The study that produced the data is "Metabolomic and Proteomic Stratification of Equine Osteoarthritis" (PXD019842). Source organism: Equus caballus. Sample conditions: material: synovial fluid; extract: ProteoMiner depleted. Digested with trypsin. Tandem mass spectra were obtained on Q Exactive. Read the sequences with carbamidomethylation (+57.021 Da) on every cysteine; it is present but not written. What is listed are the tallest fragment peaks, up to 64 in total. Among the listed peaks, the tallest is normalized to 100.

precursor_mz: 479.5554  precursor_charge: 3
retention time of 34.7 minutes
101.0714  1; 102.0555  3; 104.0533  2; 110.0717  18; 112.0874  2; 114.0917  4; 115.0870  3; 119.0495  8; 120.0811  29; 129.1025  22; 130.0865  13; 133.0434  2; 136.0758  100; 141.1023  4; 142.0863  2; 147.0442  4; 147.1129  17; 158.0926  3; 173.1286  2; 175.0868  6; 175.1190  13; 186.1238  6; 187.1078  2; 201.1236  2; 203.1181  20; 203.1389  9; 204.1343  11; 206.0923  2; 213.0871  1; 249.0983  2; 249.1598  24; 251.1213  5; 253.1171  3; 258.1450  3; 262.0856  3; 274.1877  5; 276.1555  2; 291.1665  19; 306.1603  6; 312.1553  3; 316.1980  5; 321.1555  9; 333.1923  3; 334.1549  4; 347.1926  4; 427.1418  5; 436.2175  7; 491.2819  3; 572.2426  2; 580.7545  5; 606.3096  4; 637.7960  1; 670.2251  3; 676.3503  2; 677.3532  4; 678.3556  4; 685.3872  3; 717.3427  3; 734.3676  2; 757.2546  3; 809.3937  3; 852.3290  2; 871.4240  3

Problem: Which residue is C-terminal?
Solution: Lysine (K).

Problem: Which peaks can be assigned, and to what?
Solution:
immonium Q: 101.0714
immonium E: 102.0555
immonium H: 110.0717
y1-18: 129.1025
y1-17: 130.0865
immonium C(cam): 133.0434
immonium Y: 136.0758
y1: 147.1129
internal-SI-28: 173.1286
y2-18: 186.1238
y2-17: 187.1078
internal-SI: 201.1236
y2: 204.1343
a2: 249.1598
internal-ISG: 258.1450
y3: 291.1665
internal-CEH: 427.1418
y8^2: 436.2175
y5: 491.2819
y10-17^2: 572.2426
y10^2: 580.7545
y6: 606.3096
y7-17: 717.3427
y7: 734.3676
y8: 871.4240

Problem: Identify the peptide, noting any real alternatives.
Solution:
- YICEHQDSISGK (near certain, 99%)

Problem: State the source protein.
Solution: Albumin (ALB, P35747), residues 286 to 297.

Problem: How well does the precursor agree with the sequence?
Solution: The calculated m/z is 479.5540, so the error is +2.9 ppm.

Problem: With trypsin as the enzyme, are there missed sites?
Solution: Missed sites: 0.